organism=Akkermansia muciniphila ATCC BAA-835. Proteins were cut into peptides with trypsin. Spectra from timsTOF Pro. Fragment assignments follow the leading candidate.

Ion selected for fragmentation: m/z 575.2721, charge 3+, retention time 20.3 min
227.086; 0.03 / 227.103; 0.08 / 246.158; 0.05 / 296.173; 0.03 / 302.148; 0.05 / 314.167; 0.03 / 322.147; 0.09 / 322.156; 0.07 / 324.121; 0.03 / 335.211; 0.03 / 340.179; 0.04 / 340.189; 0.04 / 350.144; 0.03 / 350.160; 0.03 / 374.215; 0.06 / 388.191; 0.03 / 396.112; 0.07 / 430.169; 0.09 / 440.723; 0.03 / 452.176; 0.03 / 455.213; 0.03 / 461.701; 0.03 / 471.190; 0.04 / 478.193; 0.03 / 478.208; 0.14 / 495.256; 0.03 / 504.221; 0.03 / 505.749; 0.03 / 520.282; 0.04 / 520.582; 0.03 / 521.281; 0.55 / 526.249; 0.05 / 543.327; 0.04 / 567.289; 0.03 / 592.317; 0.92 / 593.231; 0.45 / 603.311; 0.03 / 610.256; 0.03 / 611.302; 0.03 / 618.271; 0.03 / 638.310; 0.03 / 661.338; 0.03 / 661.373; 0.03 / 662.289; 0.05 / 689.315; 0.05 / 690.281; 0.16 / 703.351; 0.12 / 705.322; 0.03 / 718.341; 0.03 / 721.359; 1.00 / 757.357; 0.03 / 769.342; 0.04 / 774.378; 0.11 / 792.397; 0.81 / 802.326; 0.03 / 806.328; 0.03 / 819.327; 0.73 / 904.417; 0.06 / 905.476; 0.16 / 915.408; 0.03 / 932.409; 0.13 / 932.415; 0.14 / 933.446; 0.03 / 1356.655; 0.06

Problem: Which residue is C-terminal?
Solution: That is arginine (R).

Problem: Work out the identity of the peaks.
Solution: 721.359 y6 | 592.317 y5 | 792.397 y7 | 819.327 b6 | 521.281 y4 | 593.231 b4 | 905.476 y8 | 690.281 b5 | 478.208 b3 | 932.415 b7 | 703.351 y6-H2O | 774.378 y7-H2O | 430.169 int. WQD | 227.103 int. PE | 322.156 a2 | 1356.655 y12-H2O | 904.417 a7 | 374.215 y3 | 662.289 a5 | 246.158 y2 | 611.302 int. PELAEA | 388.191 y7-NH3^2+ | 350.144 b2 | 455.213 int. DPEL | 314.167 int. ELA

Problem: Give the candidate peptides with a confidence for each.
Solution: YWQDPELAEAFQAR
Assignment confidence: high, 99%
Other possibilities: -

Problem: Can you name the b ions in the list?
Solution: b2, b3, b4, b5, b6 and b7.